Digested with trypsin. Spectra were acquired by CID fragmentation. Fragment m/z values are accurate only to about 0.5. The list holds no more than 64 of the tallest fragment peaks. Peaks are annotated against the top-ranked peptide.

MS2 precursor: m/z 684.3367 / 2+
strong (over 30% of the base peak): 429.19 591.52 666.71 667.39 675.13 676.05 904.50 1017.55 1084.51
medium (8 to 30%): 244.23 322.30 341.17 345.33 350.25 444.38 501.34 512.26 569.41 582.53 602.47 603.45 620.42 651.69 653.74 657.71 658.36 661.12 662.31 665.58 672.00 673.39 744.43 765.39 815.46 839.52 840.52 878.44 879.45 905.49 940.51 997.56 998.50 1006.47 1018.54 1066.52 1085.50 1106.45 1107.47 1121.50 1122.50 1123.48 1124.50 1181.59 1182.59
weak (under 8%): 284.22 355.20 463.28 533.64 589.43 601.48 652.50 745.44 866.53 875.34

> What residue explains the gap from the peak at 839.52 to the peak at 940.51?
The difference is 100.99, which corresponds to threonine (T), residue mass 101.05.

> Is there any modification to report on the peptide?
None.

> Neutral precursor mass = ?
1366.659 Da, from (m/z − 1.00728) × 2.

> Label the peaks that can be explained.
y2 +PK: 244.23
y3 +T: 345.33
y5 +MI: 589.43
y7 +YS: 839.52
y8 +T: 940.51
y9 +G: 997.56
y10 +S: 1084.51
y11 +P: 1181.59
y11++: 591.52
b2 +WP: 284.22
b10: 1124.50
y6-H2O: 658.36
b10-H2O: 1106.45
a5: 501.34
precursor-H2O++: 675.13
y7 M+1: 840.52
y9 M+1: 998.50
y10 M+1: 1085.50
y11 M+1: 1182.59

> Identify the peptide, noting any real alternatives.
WPSGTYSMITPK
Confidence in the match: very strong
Other candidates: none in contention

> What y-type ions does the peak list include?
y2, y3, y5, y7, y8, y9, y10 and y11.

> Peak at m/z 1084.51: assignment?
Peak m/z 1084.51 -> y10: the last 10 residues (SGTYSMITPK), charge 1+.